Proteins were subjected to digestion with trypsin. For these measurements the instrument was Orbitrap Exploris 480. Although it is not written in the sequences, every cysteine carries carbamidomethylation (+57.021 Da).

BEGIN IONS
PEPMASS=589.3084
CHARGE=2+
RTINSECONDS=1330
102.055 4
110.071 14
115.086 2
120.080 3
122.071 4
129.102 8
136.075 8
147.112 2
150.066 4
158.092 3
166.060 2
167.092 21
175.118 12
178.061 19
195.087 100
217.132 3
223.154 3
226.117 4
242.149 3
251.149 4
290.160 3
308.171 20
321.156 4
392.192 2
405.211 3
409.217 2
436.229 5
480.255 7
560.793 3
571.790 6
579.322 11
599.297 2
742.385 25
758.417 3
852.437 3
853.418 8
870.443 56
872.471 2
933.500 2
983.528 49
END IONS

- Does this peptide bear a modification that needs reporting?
  No, none to report.

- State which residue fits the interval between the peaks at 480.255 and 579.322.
  Delta = 99.067; match: valine (V) (residue mass 99.068).

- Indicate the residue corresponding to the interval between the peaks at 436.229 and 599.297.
  They sit 163.068 apart, and that matches tyrosine (Y) (residue mass 163.063).

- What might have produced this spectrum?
  GHIQYVAAYR
Conf.: high

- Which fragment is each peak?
  175.118 [y1+], 409.217 [y3+], 480.255 [y4+], 579.322 [y5+], 742.385 [y6+], 870.443 [y7+], 983.528 [y8+], 560.793 [y9++], 195.087 [b2+], 308.171 [b3+], 436.229 [b4+], 599.297 [b5+], 158.092 [y1-NH3+], 321.156 [y2-NH3+], 392.192 [y3-NH3+], 853.418 [y7-NH3+], 290.160 [b3-H2O+], 167.092 [a2+], 223.154 [internal HI-CO], 242.149 [internal IQ], 251.149 [internal HI], 405.211 [internal IQY], 110.071 [Imm-H], 136.075 [Imm-Y]

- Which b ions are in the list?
  b2, b3, b4 and b5.